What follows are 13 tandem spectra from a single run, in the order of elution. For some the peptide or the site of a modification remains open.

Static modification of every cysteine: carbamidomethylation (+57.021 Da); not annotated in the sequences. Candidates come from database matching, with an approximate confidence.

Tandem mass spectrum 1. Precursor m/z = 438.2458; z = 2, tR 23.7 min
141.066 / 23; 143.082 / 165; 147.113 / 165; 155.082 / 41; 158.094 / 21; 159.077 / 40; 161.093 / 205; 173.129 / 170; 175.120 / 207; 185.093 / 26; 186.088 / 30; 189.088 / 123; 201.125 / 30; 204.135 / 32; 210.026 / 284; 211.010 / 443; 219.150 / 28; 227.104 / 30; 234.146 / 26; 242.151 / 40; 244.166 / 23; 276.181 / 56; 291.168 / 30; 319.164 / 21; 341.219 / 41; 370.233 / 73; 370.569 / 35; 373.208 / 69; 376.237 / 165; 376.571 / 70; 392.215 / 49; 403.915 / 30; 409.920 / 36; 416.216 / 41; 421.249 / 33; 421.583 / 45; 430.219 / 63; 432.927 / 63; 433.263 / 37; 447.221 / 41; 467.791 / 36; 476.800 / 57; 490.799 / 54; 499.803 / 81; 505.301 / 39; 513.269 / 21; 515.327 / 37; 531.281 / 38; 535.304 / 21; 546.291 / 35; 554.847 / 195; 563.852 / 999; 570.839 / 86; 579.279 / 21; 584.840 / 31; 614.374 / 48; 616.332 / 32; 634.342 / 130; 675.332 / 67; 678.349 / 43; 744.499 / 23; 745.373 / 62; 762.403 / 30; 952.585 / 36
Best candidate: LQELTGSK
Match confidence: probable
Molecular formula: C37H66N10O14
Calculated mass: 874.4760 Da
Ion assignments:
147.11	y1
634.34	y6
745.37	y7-NH3
392.22	y4
242.15	b2
505.30	y5
616.33	y6-H2O
291.17	y3
762.40	y7
234.15	y2

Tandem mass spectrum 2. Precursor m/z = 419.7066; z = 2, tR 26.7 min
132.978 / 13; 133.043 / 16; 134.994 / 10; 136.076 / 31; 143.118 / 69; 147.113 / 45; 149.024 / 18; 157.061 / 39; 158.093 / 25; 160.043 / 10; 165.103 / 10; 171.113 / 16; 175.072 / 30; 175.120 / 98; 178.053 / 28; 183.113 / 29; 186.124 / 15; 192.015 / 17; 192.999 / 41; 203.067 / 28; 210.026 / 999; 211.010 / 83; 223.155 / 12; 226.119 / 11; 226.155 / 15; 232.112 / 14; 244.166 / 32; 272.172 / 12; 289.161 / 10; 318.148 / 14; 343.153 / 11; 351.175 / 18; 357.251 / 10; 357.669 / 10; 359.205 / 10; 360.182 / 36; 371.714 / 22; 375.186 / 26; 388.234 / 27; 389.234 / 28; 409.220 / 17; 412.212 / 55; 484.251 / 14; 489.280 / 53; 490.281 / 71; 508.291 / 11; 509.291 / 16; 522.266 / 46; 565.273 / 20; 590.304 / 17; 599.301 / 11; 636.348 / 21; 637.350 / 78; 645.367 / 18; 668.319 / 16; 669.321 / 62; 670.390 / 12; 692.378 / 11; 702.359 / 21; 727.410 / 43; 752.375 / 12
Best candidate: SDFTVNR
Match confidence: probable
Molecular formula: C35H55N11O13
Calculated mass: 837.3981 Da
Ion assignments:
175.12	y1
489.28	y4
175.07	a2
203.07	b2
388.23	y3
158.09	y1-NH3
636.35	y5
289.16	y2

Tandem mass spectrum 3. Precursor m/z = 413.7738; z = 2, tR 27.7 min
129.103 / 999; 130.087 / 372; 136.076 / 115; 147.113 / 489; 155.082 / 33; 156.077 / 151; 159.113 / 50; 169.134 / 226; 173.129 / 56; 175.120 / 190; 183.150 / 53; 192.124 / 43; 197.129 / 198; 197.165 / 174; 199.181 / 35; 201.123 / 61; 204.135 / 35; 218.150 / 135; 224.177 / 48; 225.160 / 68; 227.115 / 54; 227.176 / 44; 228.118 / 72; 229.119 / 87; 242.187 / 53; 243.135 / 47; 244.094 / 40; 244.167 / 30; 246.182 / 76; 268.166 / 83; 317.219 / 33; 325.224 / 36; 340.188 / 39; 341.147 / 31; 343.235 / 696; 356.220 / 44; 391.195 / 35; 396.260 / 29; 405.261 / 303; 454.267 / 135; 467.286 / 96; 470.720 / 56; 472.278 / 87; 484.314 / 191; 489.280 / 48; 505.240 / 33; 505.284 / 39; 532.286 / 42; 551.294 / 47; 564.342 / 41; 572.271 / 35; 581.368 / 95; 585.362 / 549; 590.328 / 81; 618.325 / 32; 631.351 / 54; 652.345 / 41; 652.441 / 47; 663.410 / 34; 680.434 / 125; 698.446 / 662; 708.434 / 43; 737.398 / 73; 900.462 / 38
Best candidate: KLLEPVK
Match confidence: confident
Molecular formula: C39H71N9O10
Calculated mass: 825.5324 Da
Ion assignments:
129.10	y1-H2O
343.24	y3
698.45	y6
585.36	y5
147.11	y1
130.09	y1-NH3
405.26	precursor-NH3²⁺
169.13	PV-CO internal
197.13	PV internal
484.31	b4
454.27	y4-H2O
680.43	b6
467.29	b4-NH3
581.37	b5
472.28	y4
246.18	y2
225.16	b2-NH3
242.19	b2
224.18	b2-H2O
652.44	a6
243.14	LE internal
356.22	LLE internal
227.18	LL internal
564.34	b5-NH3
340.19	LEP internal
325.22	y3-H2O
199.18	LL-CO internal
663.41	b6-NH3

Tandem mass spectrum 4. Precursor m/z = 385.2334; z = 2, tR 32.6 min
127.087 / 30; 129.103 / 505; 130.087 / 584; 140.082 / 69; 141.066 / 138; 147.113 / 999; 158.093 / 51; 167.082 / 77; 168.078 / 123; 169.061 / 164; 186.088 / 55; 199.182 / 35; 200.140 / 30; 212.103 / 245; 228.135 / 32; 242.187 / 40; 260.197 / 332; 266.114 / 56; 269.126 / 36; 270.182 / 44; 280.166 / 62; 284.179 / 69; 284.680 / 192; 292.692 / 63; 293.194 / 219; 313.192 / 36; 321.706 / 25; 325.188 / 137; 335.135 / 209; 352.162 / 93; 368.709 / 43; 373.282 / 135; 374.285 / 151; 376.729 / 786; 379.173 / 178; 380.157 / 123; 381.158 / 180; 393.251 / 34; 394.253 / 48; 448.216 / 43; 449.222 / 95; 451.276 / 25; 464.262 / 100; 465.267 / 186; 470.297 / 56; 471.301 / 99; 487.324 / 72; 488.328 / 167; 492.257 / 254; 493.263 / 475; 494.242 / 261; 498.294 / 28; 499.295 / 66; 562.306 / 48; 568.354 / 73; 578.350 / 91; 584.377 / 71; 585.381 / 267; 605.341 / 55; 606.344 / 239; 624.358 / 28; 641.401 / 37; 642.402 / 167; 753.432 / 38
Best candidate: QGPNLLK
Match confidence: confident
Molecular formula: C34H60N10O10
Calculated mass: 768.4494 Da
Ion assignments:
147.11	y1
130.09	y1-NH3
129.10	y1-H2O
260.20	y2
492.26	b5-H2O
379.17	b4-H2O
169.06	b2-NH3
325.19	PNL internal
373.28	y3
380.16	b4-NH3
168.08	b2-H2O
487.32	y4
584.38	y5
284.18	y5-NH3²⁺
292.69	y5²⁺
266.11	b3-NH3
470.30	y4-NH3
605.34	b6-H2O
186.09	b2
158.09	a2
242.19	y2-H2O
641.40	y6
269.13	GPN internal

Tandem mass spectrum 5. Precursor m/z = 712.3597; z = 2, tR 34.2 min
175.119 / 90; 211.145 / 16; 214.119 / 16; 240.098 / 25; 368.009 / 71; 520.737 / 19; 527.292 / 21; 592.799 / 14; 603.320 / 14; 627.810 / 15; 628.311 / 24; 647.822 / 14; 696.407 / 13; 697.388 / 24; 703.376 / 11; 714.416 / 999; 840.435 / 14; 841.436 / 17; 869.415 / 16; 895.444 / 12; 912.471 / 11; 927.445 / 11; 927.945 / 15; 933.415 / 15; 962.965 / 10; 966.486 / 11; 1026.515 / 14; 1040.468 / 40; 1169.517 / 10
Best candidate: AVPMNAGNAAPPSAR
Match confidence: possible
Ion assignments:
175.12	y1
527.29	y5
840.44	y9

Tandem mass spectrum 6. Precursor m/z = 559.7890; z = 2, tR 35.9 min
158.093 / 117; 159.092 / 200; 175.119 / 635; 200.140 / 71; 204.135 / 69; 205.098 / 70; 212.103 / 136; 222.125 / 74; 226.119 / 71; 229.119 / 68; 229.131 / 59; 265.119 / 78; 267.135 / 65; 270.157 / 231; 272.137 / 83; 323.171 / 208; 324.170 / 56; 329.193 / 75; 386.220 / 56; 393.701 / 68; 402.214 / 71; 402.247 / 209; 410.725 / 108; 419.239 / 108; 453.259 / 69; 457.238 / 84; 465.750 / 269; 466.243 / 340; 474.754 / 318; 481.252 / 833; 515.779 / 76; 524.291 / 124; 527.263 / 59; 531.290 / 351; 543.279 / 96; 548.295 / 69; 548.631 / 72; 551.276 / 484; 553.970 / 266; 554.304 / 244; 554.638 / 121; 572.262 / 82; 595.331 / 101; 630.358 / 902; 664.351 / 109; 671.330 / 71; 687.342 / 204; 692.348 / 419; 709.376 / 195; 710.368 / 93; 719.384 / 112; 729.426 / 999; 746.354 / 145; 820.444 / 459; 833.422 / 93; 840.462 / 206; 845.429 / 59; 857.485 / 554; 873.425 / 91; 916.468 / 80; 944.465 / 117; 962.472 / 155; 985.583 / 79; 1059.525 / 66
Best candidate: RENSSLWAR
Match confidence: confident
Molecular formula: C47H75N17O15
Calculated mass: 1117.5629 Da
Ion assignments:
175.12	y1
551.28	precursor-NH3²⁺
687.34	b6
159.09	Imm-W
962.47	y8
944.47	b8
158.09	y1-NH3
719.38	y6
833.42	y7
873.43	b7
916.47	a8
229.13	y2-NH3
845.43	a7

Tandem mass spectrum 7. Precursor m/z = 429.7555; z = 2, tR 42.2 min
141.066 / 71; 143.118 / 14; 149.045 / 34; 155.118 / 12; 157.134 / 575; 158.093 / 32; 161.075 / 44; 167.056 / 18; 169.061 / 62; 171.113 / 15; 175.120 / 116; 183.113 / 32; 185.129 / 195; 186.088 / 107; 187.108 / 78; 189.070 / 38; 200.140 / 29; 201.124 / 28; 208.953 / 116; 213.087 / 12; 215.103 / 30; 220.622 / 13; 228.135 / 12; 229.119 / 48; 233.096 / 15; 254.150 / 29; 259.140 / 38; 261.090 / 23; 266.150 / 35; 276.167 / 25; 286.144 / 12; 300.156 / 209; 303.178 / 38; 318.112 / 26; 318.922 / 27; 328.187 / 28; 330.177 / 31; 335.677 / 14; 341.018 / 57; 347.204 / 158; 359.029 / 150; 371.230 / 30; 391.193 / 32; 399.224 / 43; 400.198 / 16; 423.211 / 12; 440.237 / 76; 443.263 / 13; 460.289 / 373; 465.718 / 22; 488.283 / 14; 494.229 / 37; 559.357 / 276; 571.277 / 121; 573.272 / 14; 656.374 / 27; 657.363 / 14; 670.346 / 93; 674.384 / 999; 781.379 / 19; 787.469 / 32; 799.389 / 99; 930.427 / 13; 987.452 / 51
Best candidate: ALDVIATR
Match confidence: confident
Molecular formula: C37H67N11O12
Calculated mass: 857.4971 Da
Ion assignments:
674.38	y6
157.13	a2
460.29	y4
559.36	y5
300.16	b3
185.13	b2
347.20	y3
175.12	y1
187.11	DV-CO internal
229.12	LD internal
399.22	b4
259.14	y2-NH3
158.09	y1-NH3
787.47	y7
330.18	y3-NH3
371.23	a4
215.10	DV internal
201.12	LD-CO internal
328.19	LDV internal
656.37	y6-H2O
276.17	y2
657.36	y6-NH3
443.26	y4-NH3

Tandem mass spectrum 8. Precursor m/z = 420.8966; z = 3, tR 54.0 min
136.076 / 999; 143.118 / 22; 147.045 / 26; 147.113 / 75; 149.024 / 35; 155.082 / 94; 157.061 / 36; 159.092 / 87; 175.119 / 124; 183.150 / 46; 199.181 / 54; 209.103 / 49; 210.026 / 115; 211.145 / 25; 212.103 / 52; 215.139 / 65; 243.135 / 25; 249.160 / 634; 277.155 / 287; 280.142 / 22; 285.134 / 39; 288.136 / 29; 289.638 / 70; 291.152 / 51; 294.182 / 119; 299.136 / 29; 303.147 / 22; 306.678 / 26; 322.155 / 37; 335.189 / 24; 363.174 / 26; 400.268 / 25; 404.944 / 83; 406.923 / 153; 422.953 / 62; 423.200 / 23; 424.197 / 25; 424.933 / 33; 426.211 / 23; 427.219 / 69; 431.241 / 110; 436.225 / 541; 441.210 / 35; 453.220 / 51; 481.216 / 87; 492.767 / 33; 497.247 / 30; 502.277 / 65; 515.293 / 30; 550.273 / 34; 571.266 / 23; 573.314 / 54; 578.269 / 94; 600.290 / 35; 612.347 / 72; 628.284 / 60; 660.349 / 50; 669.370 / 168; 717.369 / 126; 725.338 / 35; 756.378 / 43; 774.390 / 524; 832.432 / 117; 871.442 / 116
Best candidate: YLLPGGSAAHFK
Match confidence: confident
Molecular formula: C60H89N15O15
Calculated mass: 1259.6663 Da
Ion assignments:
136.08	Imm-Y
249.16	a2
436.23	y9²⁺
774.39	y8
277.16	b2
717.37	y7
294.18	y2
871.44	y9
431.24	y3
155.08	PG internal
147.11	y1
427.22	y9-H2O²⁺
502.28	y4
573.31	y5
212.10	PGG internal
291.15	y9³⁺
660.35	y6
209.10	AH internal
183.15	LP-CO internal
756.38	y8-H2O
285.13	HF internal
441.21	PGGSAA internal
492.77	y10²⁺
299.14	PGGS internal
211.15	LP internal
280.14	AAH internal

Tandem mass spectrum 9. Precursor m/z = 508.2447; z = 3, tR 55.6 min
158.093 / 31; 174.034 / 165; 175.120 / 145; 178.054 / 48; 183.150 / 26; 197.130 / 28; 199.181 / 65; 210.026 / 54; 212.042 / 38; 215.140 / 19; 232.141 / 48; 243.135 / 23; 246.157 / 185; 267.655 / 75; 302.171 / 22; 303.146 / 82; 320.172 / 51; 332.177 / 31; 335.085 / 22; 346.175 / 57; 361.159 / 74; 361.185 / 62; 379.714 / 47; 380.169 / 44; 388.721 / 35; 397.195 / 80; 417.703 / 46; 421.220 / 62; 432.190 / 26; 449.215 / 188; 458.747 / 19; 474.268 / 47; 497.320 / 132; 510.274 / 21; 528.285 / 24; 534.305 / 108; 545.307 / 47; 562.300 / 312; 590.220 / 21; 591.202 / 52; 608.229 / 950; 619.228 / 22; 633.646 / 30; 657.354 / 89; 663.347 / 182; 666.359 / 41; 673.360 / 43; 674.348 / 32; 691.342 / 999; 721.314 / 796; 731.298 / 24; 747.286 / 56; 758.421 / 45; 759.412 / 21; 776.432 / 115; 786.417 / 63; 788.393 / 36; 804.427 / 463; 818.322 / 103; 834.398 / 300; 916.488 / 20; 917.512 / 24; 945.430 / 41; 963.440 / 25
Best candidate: DSYNGEVAAAALEGR
Match confidence: probable
Molecular formula: C63H99N19O25
Calculated mass: 1521.7059 Da
Ion assignments:
175.12	y1
361.19	y3
232.14	y2
379.71	y8²⁺
474.27	y4
545.31	y5
758.42	y8
158.09	y1-NH3
528.29	y5-NH3

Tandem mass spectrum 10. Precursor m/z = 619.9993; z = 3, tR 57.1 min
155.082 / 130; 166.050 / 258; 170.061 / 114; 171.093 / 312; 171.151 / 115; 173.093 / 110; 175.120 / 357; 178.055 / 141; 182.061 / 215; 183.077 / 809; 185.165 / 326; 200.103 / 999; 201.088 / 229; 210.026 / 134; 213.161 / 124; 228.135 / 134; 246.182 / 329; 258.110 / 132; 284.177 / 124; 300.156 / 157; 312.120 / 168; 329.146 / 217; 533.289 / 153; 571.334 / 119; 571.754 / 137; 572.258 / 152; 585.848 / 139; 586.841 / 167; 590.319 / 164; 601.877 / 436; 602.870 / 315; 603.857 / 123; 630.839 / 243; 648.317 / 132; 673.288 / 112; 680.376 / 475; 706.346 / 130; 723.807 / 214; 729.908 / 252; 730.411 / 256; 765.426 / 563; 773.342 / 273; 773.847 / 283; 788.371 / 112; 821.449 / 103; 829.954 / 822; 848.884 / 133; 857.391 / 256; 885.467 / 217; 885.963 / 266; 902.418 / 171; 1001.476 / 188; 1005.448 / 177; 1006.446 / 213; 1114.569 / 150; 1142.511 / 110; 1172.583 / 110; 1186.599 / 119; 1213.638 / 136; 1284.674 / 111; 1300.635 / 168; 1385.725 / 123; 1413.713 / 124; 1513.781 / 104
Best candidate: AQEAVVNGRPFSENLVK
Match confidence: probable
Molecular formula: C81H132N24O26
Calculated mass: 1856.9745 Da
Ion assignments:
200.10	b2
829.95	y15²⁺
183.08	b2-NH3
765.43	y14²⁺
680.38	y12²⁺
246.18	y2
885.96	y16-NH3²⁺ isotope
730.41	y13²⁺ isotope
729.91	y13²⁺
630.84	y11²⁺
329.15	b3
885.47	y16-NH3²⁺
312.12	b3-NH3
300.16	EAV internal

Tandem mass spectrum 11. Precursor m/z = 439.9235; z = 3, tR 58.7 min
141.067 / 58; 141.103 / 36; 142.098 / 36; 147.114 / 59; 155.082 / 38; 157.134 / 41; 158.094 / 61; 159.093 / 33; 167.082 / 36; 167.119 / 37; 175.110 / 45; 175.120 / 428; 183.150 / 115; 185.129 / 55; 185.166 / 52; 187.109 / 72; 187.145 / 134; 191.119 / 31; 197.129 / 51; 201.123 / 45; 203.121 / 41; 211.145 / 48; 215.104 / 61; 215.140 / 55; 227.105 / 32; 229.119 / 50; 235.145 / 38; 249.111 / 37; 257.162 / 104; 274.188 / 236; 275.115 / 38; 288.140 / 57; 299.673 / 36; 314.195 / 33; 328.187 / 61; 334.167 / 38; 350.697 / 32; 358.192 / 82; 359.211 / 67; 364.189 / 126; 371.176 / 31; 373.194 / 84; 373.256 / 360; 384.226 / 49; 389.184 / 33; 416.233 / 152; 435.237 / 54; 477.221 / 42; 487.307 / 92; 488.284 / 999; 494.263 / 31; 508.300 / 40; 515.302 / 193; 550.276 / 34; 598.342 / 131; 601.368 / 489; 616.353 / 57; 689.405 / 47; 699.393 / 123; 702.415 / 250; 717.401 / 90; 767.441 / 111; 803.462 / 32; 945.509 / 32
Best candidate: KVMGVTTLDVVR
Match confidence: confident
Molecular formula: C57H104N16O17S
Calculated mass: 1316.7486 Da
Ion assignments:
488.28	y4
601.37	y5
175.12	y1
373.26	y3
702.42	y6
274.19	y2
515.30	b5
416.23	b4
187.15	TL-CO internal
598.34	b6-H2O
699.39	b7-H2O
257.16	y2-NH3
487.31	a5
717.40	b7
187.11	DV-CO internal
359.21	b3
215.10	DV internal
158.09	y1-NH3
328.19	LDV internal
288.14	VMG internal
616.35	b6
215.14	TL internal
197.13	TL-H2O internal
229.12	LD internal
211.15	b2-NH3
689.41	a7
201.12	VT internal
299.67	b6-H2O²⁺
389.18	MGVT internal
803.46	y7
945.51	b9

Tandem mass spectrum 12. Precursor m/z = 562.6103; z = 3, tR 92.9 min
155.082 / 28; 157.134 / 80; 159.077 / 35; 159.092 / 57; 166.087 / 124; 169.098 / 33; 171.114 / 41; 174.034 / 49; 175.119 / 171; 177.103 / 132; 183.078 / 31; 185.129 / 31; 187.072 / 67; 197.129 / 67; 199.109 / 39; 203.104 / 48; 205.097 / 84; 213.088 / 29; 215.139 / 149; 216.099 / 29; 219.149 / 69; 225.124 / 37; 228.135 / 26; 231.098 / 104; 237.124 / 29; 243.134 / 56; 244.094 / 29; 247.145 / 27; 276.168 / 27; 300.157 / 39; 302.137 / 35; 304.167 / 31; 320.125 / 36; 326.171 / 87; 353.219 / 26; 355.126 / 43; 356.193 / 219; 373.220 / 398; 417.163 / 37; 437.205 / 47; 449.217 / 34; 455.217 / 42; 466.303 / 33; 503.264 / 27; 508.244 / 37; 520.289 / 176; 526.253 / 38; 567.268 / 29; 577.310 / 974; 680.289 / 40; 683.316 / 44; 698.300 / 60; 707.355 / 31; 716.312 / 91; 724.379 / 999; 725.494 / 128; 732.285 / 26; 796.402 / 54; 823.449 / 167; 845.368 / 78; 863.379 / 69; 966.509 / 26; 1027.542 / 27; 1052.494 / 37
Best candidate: ELTEADGFVFGFPTR
Match confidence: confident
Molecular formula: C78H112N18O24
Calculated mass: 1684.8097 Da
Ion assignments:
724.38	y6
577.31	y5
373.22	y3
356.19	y3-NH3
520.29	y4
175.12	y1
823.45	y7
215.14	a2
177.10	GF-CO internal
231.10	TE internal
716.31	b7
326.17	b3-H2O
205.10	GF internal
845.37	b8-H2O
863.38	b8
219.15	FV-CO internal
187.07	AD internal
698.30	b7-H2O
243.13	b2
203.10	TE-CO internal
455.22	b4-H2O
171.11	PT-CO internal
199.11	PT internal
526.25	b5-H2O
417.16	TEAD internal
225.12	b2-H2O
320.13	DGF internal
302.14	TEA internal
159.08	AD-CO internal
449.22	FGFP internal
707.36	y6-NH3
304.17	GFV internal
213.09	TE-H2O internal
244.09	ADG internal
503.26	y4-NH3
247.15	FV internal
276.17	y2
1027.54	y9

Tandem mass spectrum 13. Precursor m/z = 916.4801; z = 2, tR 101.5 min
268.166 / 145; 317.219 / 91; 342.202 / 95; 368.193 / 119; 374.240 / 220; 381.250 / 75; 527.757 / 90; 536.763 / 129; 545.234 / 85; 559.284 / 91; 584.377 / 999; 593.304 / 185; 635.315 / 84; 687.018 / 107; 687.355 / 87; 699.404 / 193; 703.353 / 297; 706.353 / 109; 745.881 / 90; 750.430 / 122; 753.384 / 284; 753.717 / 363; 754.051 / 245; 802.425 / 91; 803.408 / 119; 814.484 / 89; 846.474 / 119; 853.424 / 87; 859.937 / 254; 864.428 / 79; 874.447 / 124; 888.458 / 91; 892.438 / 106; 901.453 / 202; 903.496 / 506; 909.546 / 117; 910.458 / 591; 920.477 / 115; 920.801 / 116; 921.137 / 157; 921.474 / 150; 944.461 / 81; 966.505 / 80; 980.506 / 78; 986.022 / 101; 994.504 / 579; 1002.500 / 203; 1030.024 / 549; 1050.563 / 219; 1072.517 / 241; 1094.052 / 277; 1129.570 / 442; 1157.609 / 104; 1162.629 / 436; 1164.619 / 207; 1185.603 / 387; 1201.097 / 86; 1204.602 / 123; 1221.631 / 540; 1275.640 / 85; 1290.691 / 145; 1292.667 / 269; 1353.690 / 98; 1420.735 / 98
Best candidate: DLLAEGAPVLFFPEGTR
Match confidence: probable
Molecular formula: C85H130N20O25
Calculated mass: 1830.9516 Da
Ion assignments:
1162.63	y10
1290.69	y12
706.35	y6
342.20	b3
802.43	y15²⁺
559.28	y5
745.88	y14²⁺
853.42	y7
966.51	y8

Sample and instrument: The material is from Chlamydomonas reinhardtii. Proteins were subjected to digestion with trypsin. The instrument in this experiment was Orbitrap Exploris 480.